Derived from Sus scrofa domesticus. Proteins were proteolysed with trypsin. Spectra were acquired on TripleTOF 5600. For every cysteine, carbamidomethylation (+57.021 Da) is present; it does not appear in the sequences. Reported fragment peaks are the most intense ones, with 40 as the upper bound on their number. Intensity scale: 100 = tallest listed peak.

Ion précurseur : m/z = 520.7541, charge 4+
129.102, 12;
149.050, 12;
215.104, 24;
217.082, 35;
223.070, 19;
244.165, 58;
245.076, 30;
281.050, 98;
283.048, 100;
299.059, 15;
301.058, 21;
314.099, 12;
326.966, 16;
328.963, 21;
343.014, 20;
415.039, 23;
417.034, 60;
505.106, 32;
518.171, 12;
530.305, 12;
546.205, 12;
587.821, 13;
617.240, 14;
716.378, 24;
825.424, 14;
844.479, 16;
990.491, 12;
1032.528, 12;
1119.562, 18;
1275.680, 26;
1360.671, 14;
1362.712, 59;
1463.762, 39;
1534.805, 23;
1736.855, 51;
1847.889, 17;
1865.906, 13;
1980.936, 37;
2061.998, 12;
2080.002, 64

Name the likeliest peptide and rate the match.
VDESDATSTDSKKETLEPK [near certain]

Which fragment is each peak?
2080.002: p
1362.712: y12
244.165: y2
1736.855: y16
1463.762: y13
1980.936: y18
217.082: int ES
245.076: int DE
1275.680: y11
215.104: b2
716.378: y6
1534.805: y14
1847.889: y17-18
844.479: y7
617.240: b6
825.424: y15(2+)
587.821: y10(2+)
1865.906: y17
129.102: y1-18
530.305: y9(2+)
546.205: b5

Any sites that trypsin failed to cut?
The chain stayed uncut after K12 and K13, which makes 2.

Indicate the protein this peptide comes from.
Cylicin N-terminal domain-containing protein (A0A8D2C4V7), residues 557 to 575 (other genes whose proteins hold it: 8).